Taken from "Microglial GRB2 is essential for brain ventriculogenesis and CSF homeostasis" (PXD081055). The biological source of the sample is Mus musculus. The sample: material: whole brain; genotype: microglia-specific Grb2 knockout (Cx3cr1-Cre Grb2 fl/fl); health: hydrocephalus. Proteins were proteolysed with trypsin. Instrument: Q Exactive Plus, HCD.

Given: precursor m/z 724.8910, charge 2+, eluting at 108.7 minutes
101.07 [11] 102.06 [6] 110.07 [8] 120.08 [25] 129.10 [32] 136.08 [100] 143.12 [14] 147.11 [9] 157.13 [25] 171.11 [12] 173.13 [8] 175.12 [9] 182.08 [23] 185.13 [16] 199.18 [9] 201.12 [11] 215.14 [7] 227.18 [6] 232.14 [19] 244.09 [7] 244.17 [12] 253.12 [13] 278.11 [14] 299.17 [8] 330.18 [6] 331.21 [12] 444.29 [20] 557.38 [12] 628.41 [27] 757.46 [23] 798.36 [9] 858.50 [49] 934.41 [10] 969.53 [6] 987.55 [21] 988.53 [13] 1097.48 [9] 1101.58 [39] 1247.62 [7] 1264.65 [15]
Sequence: ALYNETEALLVGR
Certainty: 99%
Mods: none
Chemical formula: C64H105N17O21
Precursor error: +0.2 ppm
Intensity explained: 66%
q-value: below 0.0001
Protein: Diacylglycerol kinase eta (Dgkh, D3YXJ0)
Protein positions: 1048-1060
Residues whose order the peaks leave open: A1-L2
Fragment ions: 102.06 is Imm-E; 136.08 is Imm-Y; 157.13 is a2; 175.12 is y1; 185.13 is b2; 199.18 is int. LL-CO; 227.18 is int. LL; 232.14 is y2; 244.09 is int. NE; 278.11 is int. YN; 330.18 is b3-H2O; 331.21 is y3; 444.29 is y4; 557.38 is y5; 628.41 is y6; 757.46 is y7; 858.50 is y8; 969.53 is y9-H2O; 987.55 is y9; 1101.58 is y10; 1247.62 is y11-NH3; 1264.65 is y11